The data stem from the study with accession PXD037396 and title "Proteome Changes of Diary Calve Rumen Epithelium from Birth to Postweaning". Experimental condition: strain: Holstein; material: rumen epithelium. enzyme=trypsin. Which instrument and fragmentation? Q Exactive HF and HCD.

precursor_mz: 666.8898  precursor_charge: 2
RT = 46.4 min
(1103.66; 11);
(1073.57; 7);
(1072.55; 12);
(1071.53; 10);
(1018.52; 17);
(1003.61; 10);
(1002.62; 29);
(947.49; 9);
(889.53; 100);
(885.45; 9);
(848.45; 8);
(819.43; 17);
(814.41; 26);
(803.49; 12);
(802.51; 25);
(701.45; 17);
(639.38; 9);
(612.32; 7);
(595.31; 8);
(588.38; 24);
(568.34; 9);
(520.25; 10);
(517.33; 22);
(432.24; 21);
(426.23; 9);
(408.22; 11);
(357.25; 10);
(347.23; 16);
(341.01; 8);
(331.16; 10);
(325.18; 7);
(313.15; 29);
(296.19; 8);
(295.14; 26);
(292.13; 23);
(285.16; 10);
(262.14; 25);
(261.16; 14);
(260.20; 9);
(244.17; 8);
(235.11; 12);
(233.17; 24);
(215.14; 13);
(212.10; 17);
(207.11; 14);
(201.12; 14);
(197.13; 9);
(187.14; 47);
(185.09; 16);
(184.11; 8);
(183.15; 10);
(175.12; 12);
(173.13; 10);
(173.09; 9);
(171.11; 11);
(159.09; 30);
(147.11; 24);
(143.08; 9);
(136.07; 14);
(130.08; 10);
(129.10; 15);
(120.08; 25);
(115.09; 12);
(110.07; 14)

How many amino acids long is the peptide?
Peptide length = 14 residues.

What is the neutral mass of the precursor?
From (m/z − 1.00728) × 2 we get 1331.765 Da.

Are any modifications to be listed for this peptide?
No, nothing to report.

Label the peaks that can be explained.
129.10 y1-H2O; 130.08 y1-NH3; 147.11 y1; 212.10 b3-H2O; 260.20 y2; 313.15 b4-H2O; 331.16 b4; 347.23 y3; 426.23 b5-H2O; 517.33 y5; 588.38 y6; 701.45 y7; 802.51 y8; 889.53 y9; 1002.62 y10; 1073.57 b12; 1103.66 y11

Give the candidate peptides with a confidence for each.
- AGTTISTLAGLSLK (0.99)

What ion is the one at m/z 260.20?
At m/z 260.20 the ion is y2, which denotes the last 2 residues (LK), charge 1+.

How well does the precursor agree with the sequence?
-0.7 ppm, based on a calculated m/z of 666.8903.

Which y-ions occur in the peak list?
y1, y2, y3, y5, y6, y7, y8, y9, y10 and y11.

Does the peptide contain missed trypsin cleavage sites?
Count: 0.